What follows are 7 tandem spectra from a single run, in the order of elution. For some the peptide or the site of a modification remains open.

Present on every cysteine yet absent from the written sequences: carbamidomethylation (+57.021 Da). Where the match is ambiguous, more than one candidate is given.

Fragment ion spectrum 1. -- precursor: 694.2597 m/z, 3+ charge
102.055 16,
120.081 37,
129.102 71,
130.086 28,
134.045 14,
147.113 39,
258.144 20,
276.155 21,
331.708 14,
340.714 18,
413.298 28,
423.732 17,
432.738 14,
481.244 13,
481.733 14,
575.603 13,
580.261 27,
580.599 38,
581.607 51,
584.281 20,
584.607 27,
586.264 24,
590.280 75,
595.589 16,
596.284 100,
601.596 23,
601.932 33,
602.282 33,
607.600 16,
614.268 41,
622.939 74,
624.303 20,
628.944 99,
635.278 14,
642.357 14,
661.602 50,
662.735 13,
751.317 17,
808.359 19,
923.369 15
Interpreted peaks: 102.055 imm(E), 120.081 imm(F), 129.102 y1-H2O, 130.086 y1-NH3, 147.113 y1, 258.144 y2-H2O, 276.155 y2, 340.714 b6-H3PO4²⁺, 413.298 b3, 481.733 b8-H3PO4²⁺, 624.303 y5, 661.602 precursor-H3PO4³⁺, 662.735 b10-H2O²⁺, 808.359 y7-H3PO4, 923.369 y8-H3PO4
Proposed peptide: KRKPS[Phospho]TS[Phospho]DDS[Phospho]DSNFEK
Confidence: low
Not ruled out: KRKPST[Phospho]S[Phospho]DDS[Phospho]DSNFEK (very low)

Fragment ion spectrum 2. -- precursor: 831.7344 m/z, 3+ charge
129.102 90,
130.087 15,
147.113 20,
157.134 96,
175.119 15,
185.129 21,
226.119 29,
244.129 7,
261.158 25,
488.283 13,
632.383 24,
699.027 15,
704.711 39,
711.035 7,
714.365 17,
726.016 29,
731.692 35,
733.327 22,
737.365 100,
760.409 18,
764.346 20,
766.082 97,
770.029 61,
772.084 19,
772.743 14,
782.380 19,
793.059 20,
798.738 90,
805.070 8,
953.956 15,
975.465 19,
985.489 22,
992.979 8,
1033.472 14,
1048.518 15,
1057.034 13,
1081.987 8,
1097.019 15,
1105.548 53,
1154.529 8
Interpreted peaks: 129.102 y1-H2O, 130.087 y1-NH3, 147.113 y1, 157.134 a2, 185.129 b2, 244.129 y2-NH3, 261.158 y2, 488.283 y4, 714.365 y6, 770.029 y19³⁺, 798.738 precursor-H3PO4³⁺, 953.956 b17-H3PO4²⁺, 985.489 y9, 992.979 y17-H3PO4²⁺, 1033.472 y17-NH3²⁺, 1057.034 y18-H3PO4²⁺, 1097.019 y18-H2O²⁺, 1105.548 y19-H3PO4²⁺, 1154.529 y19²⁺
Proposed peptide: ALPQT[Phospho]PRPRSRS[Phospho]PSSPELNNK with an M+1 precursor
Confidence: very low
Not ruled out: ALPQTPRPRS[Phospho]RS[Phospho]PSSPELNNK with an M+1 precursor (very low); ALPQTPRPRSRS[Phospho]PSS[Phospho]PELNNK with an M+1 precursor (very low); ALPQT[Phospho]PRPRS[Phospho]RSPSSPELNNK with an M+1 precursor (very low)

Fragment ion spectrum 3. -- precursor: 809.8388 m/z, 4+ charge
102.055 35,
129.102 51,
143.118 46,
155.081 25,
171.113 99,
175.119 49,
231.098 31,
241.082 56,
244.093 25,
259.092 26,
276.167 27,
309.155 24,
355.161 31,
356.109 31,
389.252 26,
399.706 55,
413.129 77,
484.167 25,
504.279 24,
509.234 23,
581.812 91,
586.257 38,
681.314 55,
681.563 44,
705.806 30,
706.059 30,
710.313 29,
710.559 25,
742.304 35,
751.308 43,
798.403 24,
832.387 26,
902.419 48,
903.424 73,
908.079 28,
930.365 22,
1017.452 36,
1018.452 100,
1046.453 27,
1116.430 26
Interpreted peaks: no ion series assigned
Proposed peptide: unassigned

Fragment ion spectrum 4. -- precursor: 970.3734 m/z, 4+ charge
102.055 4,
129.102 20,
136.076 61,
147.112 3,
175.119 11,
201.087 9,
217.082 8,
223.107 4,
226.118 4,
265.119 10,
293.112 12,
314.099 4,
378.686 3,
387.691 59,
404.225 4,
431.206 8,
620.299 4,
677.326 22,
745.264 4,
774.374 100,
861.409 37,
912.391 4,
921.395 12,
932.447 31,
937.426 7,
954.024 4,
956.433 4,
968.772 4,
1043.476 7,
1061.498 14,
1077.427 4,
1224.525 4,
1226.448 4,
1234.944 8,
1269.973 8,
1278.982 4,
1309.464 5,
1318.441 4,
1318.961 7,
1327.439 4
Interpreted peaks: 102.055 a1, 136.076 imm(Y), 175.119 y1, 201.087 internal AE, 217.082 internal SE, 265.119 a2, 293.112 b2, 378.686 y7-H2O²⁺, 387.691 y7²⁺, 404.225 y3, 431.206 y8²⁺, 620.299 y5, 677.326 y6, 745.264 b12²⁺, 774.374 y7, 861.409 y8, 912.391 y17-H2O²⁺, 921.395 y17²⁺, 932.447 y9, 1043.476 y10-H2O, 1061.498 y10, 1077.427 b19-H3PO4²⁺, 1226.448 b21²⁺, 1318.961 b23-NH3²⁺
Proposed peptide: EYGS[Phospho]QEGKHDYDDSSEEQSAEDSYEASPGSETQR with an M+1 precursor
Confidence: low
Not ruled out: EYGSQEGKHDYDDS[Phospho]SEEQSAEDSYEASPGSETQR with an M+1 precursor (very low); EYGSQEGKHDYDDSS[Phospho]EEQSAEDSYEASPGSETQR with an M+1 precursor (very low); EYGSQEGKHDYDDSSEEQS[Phospho]AEDSYEASPGSETQR with an M+1 precursor (very low)

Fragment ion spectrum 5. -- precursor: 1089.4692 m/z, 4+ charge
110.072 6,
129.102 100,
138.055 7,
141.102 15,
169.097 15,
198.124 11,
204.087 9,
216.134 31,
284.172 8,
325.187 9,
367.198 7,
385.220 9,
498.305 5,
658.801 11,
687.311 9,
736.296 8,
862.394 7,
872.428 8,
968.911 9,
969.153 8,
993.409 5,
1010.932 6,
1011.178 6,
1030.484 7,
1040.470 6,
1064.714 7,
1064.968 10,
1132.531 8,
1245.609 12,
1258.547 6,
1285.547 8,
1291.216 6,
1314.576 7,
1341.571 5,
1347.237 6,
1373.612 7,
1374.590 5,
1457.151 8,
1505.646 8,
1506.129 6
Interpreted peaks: 110.072 imm(H), 129.102 y1-H2O, 198.124 b2-H2O, 216.134 b2, 284.172 y2, 367.198 b4-NH3, 385.220 y3, 498.305 y4, 658.801 y11-H3PO4²⁺, 687.311 y12-H3PO4²⁺, 736.296 y12²⁺, 872.428 y7, 1132.531 b12, 1245.609 b13, 1373.612 y12-H3PO4, 1505.646 y26-H3PO4²⁺
Proposed peptide: SKPAPSESAGYGIPLKDGDEKT[Phospho]DEEAEGPYS[Phospho]DNEMLTHK with an M+2 precursor
Confidence: moderate

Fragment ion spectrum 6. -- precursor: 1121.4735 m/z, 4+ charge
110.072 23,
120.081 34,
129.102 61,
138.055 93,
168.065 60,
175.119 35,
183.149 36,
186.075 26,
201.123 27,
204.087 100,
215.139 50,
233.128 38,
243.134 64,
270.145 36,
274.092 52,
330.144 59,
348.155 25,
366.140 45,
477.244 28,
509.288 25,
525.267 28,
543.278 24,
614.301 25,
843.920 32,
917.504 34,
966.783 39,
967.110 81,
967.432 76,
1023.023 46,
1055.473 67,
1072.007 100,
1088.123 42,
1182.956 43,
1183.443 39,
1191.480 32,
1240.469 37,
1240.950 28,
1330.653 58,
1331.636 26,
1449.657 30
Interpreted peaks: 110.072 imm(H), 175.119 y1, 270.145 b3-H2O, 330.144 internal PYS-H2O, 348.155 internal PYS, 477.244 y4, 543.278 b6-H2O, 614.301 y5, 917.504 b9, 967.432 y8, 1182.956 y21-H3PO4²⁺, 1240.469 y22-H3PO4²⁺, 1330.653 b13
Proposed peptide: SSISSVLKDPDSNPYSLLDNT[Phospho]ES[Phospho]DQTADTDASESHHSTNR with an M+2 precursor
Confidence: very low
Not ruled out: SSISSVLKDPDSNPYSLLDNTES[Phospho]DQT[Phospho]ADTDASESHHSTNR with an M+2 precursor (very low); SSISSVLKDPDSNPYSLLDNTES[Phospho]DQTADTDAS[Phospho]ESHHSTNR with an M+2 precursor (very low); SSISSVLKDPDSNPYSLLDNT[Phospho]ESDQT[Phospho]ADTDASESHHSTNR with an M+2 precursor (very low)

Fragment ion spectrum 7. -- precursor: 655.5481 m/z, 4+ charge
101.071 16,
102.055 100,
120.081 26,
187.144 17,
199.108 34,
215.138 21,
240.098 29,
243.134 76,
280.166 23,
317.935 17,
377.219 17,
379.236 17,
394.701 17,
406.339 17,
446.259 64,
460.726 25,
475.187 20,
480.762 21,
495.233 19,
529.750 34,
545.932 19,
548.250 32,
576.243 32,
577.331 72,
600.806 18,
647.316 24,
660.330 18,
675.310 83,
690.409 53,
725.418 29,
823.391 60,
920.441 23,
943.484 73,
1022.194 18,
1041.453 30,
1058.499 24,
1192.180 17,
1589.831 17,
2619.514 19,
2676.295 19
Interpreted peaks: 101.071 imm(Q), 102.055 imm(E), 199.108 b2, 446.259 y4, 460.726 y8²⁺, 495.233 y9-H3PO4²⁺, 576.243 b5, 577.331 b6-H3PO4, 647.316 a6, 675.310 b6, 690.409 b7-H3PO4, 725.418 y7-H3PO4, 823.391 y7, 920.441 y8
Proposed peptide: TPS[Phospho]PLVLEGTIEQSS[Phospho]PPLS[Phospho]PTTK
Confidence: moderate
Not ruled out: TPS[Phospho]PLVLEGTIEQS[Phospho]SPPLS[Phospho]PTTK (very low)

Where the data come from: This one is from Homo sapiens. Experimental condition: health: multiple myeloma; strain: MM.1S; extract: phosphopeptide enrichment (Fe3+-IMAC). Protease used: trypsin. The instrument was Q Exactive Plus, and the fragmentation method was HCD.